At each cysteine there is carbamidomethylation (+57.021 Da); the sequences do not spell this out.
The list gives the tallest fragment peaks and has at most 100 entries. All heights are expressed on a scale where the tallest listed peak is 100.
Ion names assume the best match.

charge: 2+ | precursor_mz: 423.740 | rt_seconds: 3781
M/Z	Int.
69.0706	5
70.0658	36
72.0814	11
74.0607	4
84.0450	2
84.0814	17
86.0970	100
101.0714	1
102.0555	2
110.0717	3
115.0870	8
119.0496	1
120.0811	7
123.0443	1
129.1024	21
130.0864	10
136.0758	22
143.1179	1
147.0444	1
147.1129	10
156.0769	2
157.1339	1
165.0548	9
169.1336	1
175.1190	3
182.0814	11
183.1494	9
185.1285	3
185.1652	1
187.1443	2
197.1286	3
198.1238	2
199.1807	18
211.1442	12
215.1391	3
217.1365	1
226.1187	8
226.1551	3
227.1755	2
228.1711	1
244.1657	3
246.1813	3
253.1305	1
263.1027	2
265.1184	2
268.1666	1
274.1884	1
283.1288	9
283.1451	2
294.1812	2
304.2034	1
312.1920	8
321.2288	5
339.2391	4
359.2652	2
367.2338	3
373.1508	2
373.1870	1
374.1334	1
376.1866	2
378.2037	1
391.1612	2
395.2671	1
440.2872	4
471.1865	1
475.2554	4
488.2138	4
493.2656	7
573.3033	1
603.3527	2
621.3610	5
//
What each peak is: 147.1129 [y1 +K], 246.1813 [y2 +V], 359.2652 [y3 +L], 621.3610 [y5 +FD], 226.1187 [b2 +PQ], 373.1870 [b3 +F], 488.2138 [b4 +D], 129.1024 [y1-H2O], 130.0864 [y1-NH3], 228.1711 [y2-H2O], 603.3527 [y5-H2O], 471.1865 [b4-NH3], 198.1238 [a2], 263.1027 [int. FD], 376.1866 [int. FDL], 391.1612 [int. QFD], 475.2554 [int. FDLV], 70.0658 [P immonium], 72.0814 [V immonium], 84.0450 [Q-NH3 immonium], 84.0814 [K-NH3 immonium], 86.0970 [L/I immonium], 101.0714 [Q immonium], 120.0811 [F immonium]
Matches: {"PQFDLVK": "40%"}

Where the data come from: organism=Staphylococcus aureus. Recorded for this sample: strain: SA191REV (sequence type 239); material: cells; medium: LB. Digestion protease: trypsin. Analysis was carried out on Q Exactive HF.